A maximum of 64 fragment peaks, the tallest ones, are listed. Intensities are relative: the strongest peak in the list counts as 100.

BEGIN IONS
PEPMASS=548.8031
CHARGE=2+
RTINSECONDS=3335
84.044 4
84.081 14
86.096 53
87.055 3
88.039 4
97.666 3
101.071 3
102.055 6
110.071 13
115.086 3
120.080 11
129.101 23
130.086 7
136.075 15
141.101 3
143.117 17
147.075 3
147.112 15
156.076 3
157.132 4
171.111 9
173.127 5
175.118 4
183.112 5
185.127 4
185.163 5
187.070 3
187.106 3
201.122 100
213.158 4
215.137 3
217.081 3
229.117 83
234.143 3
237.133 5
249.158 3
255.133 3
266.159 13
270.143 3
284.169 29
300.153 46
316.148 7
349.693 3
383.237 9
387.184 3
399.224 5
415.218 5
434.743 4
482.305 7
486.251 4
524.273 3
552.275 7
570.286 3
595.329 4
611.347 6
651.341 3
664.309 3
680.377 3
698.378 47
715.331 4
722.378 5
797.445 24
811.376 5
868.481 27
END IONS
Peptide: N[Deamidated]LAVSQ[Deamidated]VVHK
Probability: 0.98
Could also be: none close
Mods: deamidation on N1 and deamidation on Q6
Calculated mass: 1095.5924 Da
Precursor mass error: -0.7 ppm
Residues whose order the peaks leave open: N1-L2
Fragment matches:
* 201.122 = a2+
* 229.117 = b2+
* 86.096 = imm(L/I)
* 698.378 = y6+
* 300.153 = b3+
* 284.169 = y2+
* 868.481 = y8+
* 797.445 = y7+
* 129.101 = y1-H2O+
* 143.117 = internal-AV-CO
* 147.112 = y1+
* 84.081 = imm(K-NH3)
* 266.159 = y2-H2O+
* 110.071 = imm(H)
* 171.111 = internal-AV
* 383.237 = y3+
* 130.086 = y1-NH3+
* 316.148 = internal-VSQ[Deamidated]
* 482.305 = y4+
* 611.347 = y5+
* 399.224 = b4+
* 237.133 = internal-VH
* 415.218 = internal-VSQ[Deamidated]V
* 88.039 = a1+
* 434.743 = y8++
* 185.127 = internal-LA
* 486.251 = b5+
* 157.132 = internal-LA-CO
* 217.081 = internal-SQ[Deamidated]
* 187.106 = internal-VS
* 349.693 = y6++
* 387.184 = internal-AVSQ[Deamidated]

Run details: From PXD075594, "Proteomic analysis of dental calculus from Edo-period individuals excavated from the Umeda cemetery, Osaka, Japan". Recorded for this sample: organism: Homo sapiens; material: dental calculus (archaeological). The enzyme used for digestion was trypsin. Measured on Q Exactive Plus (HCD).